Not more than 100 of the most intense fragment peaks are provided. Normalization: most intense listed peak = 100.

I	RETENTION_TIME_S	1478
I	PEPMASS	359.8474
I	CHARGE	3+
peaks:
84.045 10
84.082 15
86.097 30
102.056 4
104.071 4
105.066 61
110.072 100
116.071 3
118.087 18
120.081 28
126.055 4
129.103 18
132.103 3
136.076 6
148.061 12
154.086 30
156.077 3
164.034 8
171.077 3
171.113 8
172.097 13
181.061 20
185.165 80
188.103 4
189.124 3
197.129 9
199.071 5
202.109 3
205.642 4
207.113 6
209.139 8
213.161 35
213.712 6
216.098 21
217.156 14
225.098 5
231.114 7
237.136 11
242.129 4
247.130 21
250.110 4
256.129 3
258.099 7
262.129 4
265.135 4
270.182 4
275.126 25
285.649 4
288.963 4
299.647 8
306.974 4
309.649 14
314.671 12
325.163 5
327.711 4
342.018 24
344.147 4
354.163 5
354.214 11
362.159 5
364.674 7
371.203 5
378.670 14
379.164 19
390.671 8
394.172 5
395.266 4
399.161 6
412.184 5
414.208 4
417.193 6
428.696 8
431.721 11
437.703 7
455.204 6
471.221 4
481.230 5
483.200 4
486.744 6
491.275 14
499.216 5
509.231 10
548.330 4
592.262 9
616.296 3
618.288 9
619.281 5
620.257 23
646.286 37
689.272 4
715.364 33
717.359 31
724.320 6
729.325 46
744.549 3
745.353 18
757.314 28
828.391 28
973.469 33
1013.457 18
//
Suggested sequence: SQFSHHHVV (0.99)
Modified residues: none; Precursor error: +4.8 ppm; Share of listed intensity explained: 27%; Backbone bonds with an ion: 7 of 8; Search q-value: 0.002; Source protein: Sugar phosphate exchanger 3 (SLC37A3, Q8NCC5); Residues: 14-22; Organism: Homo sapiens; Measured neutral mass: 1076.520 Da
Peak annotations:
| m/z | ion |
|---|---|
| 118.09 | y1 |
| 217.16 | y2 |
| 354.21 | y3 |
| 491.28 | y4 |
| 314.67 | y5++ |
| 715.36 | y6 |
| 431.72 | y7++ |
| 216.10 | b2 |
| 724.32 | b6 |
| 973.47 | y8-NH3 |
| 486.74 | y8-H2O++ |
| 199.07 | b2-NH3 |
| 188.10 | a2 |
| 344.15 | internal-SHH-H2O |
| 362.16 | internal-SHH |
| 412.18 | internal-HHH |
| 499.22 | internal-SHHH |
| 509.23 | internal-FSHH |
| 84.05 | imm Q-NH3 |
| 110.07 | imm H |
| 120.08 | imm F |

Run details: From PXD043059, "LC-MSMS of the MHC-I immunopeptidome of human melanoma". The sample was taken from Homo sapiens. Sample details: extract: MHC class I immunoprecipitated peptides. Digestion protocol: none (no protease). The experiment used orbitrap as its mass spectrometer.